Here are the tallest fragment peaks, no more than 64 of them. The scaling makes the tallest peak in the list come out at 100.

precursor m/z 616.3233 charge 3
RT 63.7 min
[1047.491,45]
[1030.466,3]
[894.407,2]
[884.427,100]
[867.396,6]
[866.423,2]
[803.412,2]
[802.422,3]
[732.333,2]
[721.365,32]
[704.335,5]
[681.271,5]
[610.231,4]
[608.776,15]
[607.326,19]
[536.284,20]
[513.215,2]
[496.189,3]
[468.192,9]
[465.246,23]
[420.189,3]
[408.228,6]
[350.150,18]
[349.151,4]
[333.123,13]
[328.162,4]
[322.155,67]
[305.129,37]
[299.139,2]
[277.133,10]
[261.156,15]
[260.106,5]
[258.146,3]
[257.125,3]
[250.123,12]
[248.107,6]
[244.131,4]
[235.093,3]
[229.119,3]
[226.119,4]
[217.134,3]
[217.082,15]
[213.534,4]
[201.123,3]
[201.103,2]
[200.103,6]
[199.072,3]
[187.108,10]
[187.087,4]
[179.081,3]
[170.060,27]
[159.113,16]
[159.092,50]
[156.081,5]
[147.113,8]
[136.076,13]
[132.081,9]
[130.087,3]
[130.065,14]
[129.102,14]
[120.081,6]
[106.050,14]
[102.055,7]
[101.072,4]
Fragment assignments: {"106.05": "y1 +S", "235.09": "y2 +E", "187.11": "b2 +SV", "258.15": "b3 +A", "217.08": "y2-18", "159.11": "a2", "101.07": "immonium Q", "102.06": "immonium E"}
Proposed peptides:
#1 SVAQQASLTEQRLTVES, probability 90%
Mods: none | Theoretical neutral mass: 1845.9432 Da | Matched intensity: 9% | Bonds covered: 4 of 16 | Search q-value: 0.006 | Protein: Rap1 GTPase-GDP dissociation stimulator 1 (Rap1gds1, E9Q912) | Protein positions: 591-607 | Measured neutral mass: 1845.948 Da | Order not fixed by the main ion series: S1-V2, Q4-V15
Probably co-isolated: WYYNAAGFNK (2+, m/z 617.29): y1 147.11, y2 261.16, b2 350.15, y4 465.25, b3 513.22, y5 536.28, y7 721.37, y8 884.43, y9 1047.49

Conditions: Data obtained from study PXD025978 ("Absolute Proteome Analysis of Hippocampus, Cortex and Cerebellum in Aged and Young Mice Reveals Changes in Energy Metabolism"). The specimen is from Mus musculus. The sample: strain: C57BL/10J; extract: SDS lysate, MED FASP LysC and trypsin digest. Peptides were generated by digestion with trypsin. Note that the data were acquired on Q Exactive HF with HCD fragmentation.